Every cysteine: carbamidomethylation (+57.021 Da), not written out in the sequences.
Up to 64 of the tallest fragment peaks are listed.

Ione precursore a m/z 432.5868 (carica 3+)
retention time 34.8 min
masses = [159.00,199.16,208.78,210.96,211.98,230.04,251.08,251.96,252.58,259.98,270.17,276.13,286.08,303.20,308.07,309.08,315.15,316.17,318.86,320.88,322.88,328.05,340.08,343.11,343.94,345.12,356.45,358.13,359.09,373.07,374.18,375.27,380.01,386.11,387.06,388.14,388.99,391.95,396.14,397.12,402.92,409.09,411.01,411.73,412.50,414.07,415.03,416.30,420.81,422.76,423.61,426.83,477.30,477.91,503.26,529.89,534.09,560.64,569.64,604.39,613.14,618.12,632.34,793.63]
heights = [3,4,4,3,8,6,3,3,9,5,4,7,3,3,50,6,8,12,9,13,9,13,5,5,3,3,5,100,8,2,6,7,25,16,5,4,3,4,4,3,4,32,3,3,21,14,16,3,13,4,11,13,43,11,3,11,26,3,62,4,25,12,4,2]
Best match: ASAIHAIESIKR
Match probability: 0.99
Mods: none | Mass error: +2.2 ppm | Bonds covered: 9 of 11 | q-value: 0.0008 | Observed mass: 1294.739 Da
Labelled peaks: 303.20 y(2), 416.30 y(3), 503.26 y(4), 632.34 y(5), 477.30 y(8)++, 318.86 y(8)+++, 534.09 y(9)++, 569.64 y(10)++, 380.01 y(10)+++, 613.14 y(11)++, 159.00 b(2), 230.04 b(3), 343.11 b(4), 276.13 b(6)++, 211.98 b(3)-H2O, 409.09 y(7)++ or y(11)+++, 426.83 precursor-H2O+++

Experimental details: The sample was digested using trypsin. Instrument of acquisition: LTQ Orbitrap Elite. Expect fragment mass errors of up to 0.5 m/z.